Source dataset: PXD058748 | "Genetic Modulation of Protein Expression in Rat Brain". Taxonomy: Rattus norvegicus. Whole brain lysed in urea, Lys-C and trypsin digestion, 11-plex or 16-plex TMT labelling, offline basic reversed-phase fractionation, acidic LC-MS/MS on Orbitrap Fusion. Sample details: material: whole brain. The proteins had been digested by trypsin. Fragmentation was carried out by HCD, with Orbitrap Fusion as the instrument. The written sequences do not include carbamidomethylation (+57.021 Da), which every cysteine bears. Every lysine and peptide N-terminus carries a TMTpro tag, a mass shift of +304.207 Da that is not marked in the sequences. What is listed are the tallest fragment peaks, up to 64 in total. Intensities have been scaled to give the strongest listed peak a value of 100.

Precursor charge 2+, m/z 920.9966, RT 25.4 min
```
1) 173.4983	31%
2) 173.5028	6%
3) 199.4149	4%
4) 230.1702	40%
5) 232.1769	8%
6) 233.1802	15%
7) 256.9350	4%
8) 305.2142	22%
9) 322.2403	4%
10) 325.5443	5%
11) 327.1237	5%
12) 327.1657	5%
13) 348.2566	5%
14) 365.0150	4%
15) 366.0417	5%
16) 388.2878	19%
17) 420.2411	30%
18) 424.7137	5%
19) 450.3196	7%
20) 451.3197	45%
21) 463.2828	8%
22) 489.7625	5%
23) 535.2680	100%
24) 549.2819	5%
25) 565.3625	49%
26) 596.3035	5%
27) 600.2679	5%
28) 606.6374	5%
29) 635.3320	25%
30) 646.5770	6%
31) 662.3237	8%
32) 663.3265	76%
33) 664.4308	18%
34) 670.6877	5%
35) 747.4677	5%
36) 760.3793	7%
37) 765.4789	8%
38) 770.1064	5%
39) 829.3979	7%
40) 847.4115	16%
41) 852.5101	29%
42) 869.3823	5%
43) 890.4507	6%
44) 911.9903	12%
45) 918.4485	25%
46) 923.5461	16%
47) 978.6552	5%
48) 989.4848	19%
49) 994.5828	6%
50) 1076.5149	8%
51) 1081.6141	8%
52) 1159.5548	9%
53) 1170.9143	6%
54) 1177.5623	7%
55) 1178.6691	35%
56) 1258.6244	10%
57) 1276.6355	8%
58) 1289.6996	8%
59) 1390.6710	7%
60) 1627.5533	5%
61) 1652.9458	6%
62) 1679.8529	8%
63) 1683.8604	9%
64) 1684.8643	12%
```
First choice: DDQPSAASTVNK
Estimated confidence: very high
PTMs: only the fixed ones
Calculated mass: 1839.9824 Da
Intensity explained: 69%
Bond coverage: 11 of 11
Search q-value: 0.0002
Protein match: Rho family-interacting cell polarization regulator 1 (Ripor1, Q4FZU8)
Residues whose order the peaks leave open: none
Peak identities:
  305.21 cleaved tag
  327.17 int. PSAA
  420.24 b1
  451.32 y1
  535.27 b2
  565.36 y2
  635.33 a3
  663.33 b3
  664.43 y3
  747.47 y4-H2O
  760.38 b4
  765.48 y4
  829.40 b5-H2O
  847.41 b5
  852.51 y5
  890.45 a6
  911.99 parent-H2O(2+)
  918.45 b6
  923.55 y6
  989.48 b7
  994.58 y7
  1076.51 b8
  1081.61 y8
  1159.55 b9-H2O
  1177.56 b9
  1178.67 y9
  1258.62 b10-H2O
  1276.64 b10
  1289.70 y10-NH3
  1390.67 b11